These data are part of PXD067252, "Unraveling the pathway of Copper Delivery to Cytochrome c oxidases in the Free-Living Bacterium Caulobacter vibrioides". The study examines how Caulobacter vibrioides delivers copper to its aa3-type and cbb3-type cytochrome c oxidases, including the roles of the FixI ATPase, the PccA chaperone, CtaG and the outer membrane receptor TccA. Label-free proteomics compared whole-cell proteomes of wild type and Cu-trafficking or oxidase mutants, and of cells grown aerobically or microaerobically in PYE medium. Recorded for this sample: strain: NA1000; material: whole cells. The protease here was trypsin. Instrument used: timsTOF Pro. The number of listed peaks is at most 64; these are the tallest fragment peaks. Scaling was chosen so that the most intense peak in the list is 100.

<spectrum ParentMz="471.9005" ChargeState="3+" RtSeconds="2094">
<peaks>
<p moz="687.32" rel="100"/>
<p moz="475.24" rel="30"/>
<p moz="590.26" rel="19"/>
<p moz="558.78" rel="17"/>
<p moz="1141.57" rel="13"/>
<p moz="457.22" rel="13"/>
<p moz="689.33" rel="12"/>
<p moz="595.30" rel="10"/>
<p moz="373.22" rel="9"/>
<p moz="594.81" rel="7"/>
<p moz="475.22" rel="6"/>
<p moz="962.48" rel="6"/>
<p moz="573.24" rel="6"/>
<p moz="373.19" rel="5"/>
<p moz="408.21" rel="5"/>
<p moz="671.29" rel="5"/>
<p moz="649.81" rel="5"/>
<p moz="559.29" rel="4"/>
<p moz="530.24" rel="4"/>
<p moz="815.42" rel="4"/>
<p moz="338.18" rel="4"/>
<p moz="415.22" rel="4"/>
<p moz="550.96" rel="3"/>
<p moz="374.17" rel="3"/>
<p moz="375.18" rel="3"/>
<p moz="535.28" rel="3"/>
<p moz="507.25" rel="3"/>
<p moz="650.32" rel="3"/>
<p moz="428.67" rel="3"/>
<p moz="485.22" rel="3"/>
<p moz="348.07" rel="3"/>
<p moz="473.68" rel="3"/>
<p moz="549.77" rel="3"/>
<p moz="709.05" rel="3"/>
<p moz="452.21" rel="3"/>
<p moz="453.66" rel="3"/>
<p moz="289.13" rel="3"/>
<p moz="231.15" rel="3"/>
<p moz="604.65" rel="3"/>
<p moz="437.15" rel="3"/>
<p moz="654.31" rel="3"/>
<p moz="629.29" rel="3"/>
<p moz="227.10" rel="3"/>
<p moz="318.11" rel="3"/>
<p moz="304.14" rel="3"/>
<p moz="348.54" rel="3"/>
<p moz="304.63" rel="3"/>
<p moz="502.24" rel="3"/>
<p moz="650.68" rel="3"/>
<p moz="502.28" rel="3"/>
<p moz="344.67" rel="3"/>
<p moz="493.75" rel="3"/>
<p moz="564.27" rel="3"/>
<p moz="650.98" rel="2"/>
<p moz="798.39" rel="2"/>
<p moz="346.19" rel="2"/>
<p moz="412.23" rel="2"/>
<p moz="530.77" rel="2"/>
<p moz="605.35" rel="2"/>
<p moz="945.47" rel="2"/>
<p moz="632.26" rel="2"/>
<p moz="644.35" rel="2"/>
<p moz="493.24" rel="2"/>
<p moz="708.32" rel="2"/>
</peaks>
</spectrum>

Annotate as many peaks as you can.
338.18	y2 +YR
475.24	y3 +H
590.26	y4 +D
687.32	y5 +P
815.42	y6 +K
408.21	y6 2+
962.48	y7 +F
558.78	y9 2+ +GP
227.10	b2 +PE
452.21	b5 +AGP
573.24	y4-NH3
798.39	y6-NH3
945.47	y7-NH3
549.77	y9-H2O 2+
649.81	y11-H2O 2+
650.32	y11-NH3 2+
530.24	b10-NH3 2+
373.19	int. AGPF
373.22	int. PFK

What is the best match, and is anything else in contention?
PEAGPFKPDHYR
Confidence in the match: 0.99

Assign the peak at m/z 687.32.
The ion y5 gives the peak at m/z 687.32; it corresponds to the last 5 residues (PDHYR), charge 1+.

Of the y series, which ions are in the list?
y2, y3, y4, y5, y6, y7 and y9.

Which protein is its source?
Adenosylhomocysteinase (ahcY, Q9ABH0), residues 451 to 462.